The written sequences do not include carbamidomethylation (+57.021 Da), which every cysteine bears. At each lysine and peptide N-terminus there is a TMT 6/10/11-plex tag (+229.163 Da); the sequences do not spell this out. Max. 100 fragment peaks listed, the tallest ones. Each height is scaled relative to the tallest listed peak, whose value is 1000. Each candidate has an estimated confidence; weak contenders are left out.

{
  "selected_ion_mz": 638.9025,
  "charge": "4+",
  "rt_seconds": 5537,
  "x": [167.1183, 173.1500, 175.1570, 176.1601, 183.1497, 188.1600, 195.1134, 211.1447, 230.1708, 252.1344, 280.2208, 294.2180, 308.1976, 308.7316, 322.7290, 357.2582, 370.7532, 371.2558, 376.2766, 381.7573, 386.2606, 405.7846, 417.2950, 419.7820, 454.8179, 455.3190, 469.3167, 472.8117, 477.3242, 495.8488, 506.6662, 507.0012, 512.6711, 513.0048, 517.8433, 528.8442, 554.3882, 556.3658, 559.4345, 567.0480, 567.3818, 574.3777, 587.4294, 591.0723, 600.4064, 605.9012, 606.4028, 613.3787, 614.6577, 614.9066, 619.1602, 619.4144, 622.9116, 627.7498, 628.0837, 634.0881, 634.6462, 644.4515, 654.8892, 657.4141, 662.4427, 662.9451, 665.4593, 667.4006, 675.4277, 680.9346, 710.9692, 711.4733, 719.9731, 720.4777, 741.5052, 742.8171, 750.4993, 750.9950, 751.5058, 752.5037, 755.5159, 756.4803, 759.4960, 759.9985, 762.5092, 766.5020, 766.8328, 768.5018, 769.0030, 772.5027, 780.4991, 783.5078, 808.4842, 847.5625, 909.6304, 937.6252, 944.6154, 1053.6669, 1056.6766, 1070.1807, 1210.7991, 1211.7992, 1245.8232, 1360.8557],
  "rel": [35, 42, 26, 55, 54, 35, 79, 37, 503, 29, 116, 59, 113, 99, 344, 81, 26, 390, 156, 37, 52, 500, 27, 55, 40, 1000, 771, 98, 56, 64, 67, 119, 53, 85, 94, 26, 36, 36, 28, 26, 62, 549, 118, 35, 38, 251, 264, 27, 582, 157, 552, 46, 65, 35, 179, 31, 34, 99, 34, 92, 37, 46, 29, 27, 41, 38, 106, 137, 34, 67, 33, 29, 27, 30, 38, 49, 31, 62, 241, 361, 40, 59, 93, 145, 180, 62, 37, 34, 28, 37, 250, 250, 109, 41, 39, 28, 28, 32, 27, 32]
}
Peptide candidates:
1. KGPPVPPLPKVT(ph)PTK (high)
Chemical formula: C106[13C]16H207N22[15N]4O29P
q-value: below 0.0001
Matched peaks:
* 230.1708 = intact tag
* 252.1344 = int GPP
* 294.2180 = b1(2+)
* 308.1976 = int PPL
* 322.7290 = b2(2+)
* 371.2558 = b3(2+)
* 376.2766 = y1
* 419.7820 = b4(2+)
* 469.3167 = b5(2+)
* 477.3242 = y2
* 517.8433 = b6(2+)
* 554.3882 = int PKV
* 556.3658 = y3-18
* 559.4345 = a1
* 567.0480 = b10(3+)
* 574.3777 = y3
* 587.4294 = b1
* 605.9012 = y7-98(2+)
* 606.4028 = y7-98(2+) M+1
* 622.9116 = b8(2+)
* 634.6462 = parent-17(4+)
* 644.4515 = b2
* 654.8892 = y7(2+)
* 657.4141 = y4-98
* 665.4593 = int PLPK
* 710.9692 = y9-98(2+)
* 711.4733 = y9-98(2+) M+1
* 741.5052 = b3
* 756.4803 = y5-98
* 759.4960 = y10-98(2+)
* 759.9985 = y10-98(2+) M+1
* 762.5092 = int PPLPK
* 808.4842 = y10(2+)
* 909.6304 = a5
* 937.6252 = b5
* 1210.7991 = y7-98
* 1211.7992 = y7-98 M+1

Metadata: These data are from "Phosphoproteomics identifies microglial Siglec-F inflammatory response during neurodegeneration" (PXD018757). Species of origin: Mus musculus. The sample: method: TMT labelled, phosphopeptide enrichment, LC-MS/MS. Protein cleavage by trypsin. The method of fragmentation was HCD.